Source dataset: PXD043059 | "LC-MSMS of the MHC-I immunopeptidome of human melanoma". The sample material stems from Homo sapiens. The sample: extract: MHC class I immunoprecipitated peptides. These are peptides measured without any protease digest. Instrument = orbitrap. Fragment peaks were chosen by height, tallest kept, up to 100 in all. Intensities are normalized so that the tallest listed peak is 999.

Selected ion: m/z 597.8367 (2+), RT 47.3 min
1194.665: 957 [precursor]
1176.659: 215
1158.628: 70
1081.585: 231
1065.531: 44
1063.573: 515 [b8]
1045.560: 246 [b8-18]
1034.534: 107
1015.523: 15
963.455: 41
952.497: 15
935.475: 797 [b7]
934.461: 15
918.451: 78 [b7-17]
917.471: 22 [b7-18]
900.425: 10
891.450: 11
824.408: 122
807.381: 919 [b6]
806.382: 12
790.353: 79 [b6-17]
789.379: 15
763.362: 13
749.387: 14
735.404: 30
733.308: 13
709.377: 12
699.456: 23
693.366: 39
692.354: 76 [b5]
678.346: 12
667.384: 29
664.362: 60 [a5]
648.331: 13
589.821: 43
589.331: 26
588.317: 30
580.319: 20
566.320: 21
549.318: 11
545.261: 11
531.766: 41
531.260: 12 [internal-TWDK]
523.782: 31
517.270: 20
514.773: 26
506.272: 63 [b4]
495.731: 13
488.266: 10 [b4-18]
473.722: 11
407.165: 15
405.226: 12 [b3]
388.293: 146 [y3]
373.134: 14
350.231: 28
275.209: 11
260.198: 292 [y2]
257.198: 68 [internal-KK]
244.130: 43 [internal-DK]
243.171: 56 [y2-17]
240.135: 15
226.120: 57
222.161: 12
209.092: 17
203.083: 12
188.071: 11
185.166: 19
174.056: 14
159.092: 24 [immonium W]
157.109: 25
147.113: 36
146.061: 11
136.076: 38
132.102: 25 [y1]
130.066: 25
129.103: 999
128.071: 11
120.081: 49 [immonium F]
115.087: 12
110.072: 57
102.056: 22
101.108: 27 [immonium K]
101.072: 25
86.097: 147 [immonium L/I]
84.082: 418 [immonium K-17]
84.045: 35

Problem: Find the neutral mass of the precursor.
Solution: 1193.659 Da, i.e. (m/z − 1.00728) × 2.

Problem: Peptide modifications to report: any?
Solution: No modification to report.

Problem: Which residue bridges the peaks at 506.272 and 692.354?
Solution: The gap is 186.082, which matches tryptophan (W), residue mass 186.079.

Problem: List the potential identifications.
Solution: RTFTWDKKL
P(correct): 99%

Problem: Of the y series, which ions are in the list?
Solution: y1, y2 and y3.